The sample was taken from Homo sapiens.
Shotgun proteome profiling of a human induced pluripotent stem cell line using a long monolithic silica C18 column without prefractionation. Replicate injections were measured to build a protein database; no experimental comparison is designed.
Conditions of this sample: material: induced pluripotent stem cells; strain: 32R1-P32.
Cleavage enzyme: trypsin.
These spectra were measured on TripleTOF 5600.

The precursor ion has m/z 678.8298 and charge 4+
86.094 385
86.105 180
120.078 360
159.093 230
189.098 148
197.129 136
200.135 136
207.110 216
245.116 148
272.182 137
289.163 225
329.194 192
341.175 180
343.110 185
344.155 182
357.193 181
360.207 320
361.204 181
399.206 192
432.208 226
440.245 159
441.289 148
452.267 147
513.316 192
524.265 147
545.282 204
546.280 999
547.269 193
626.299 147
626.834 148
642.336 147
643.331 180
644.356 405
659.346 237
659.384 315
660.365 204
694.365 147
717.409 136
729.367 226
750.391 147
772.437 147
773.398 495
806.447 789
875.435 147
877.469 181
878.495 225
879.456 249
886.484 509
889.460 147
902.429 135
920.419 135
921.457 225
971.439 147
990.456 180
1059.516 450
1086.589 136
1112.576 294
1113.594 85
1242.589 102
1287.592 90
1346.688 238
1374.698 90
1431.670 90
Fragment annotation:
432.208,y3
545.282,y4
644.356,y5
773.398,y6
886.484,y7
1086.589,y9
1346.688,y11
889.460,y15(2+)
343.110,b3-18
86.094,immonium L/I
120.078,immonium F
Interpretation: EC(+57.02)AVNTFLTENSPYSLLEVLC(+57.02)PR
Match probability: 90%
Modified residues: carbamidomethylation on C2 and carbamidomethylation on C21
Calculated mass: 2711.2935 Da
Intensity explained: 23%
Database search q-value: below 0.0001
Residues the ladder does not order: E1-L8, T9-S12, P13-Y14, S15-L16, C21-R23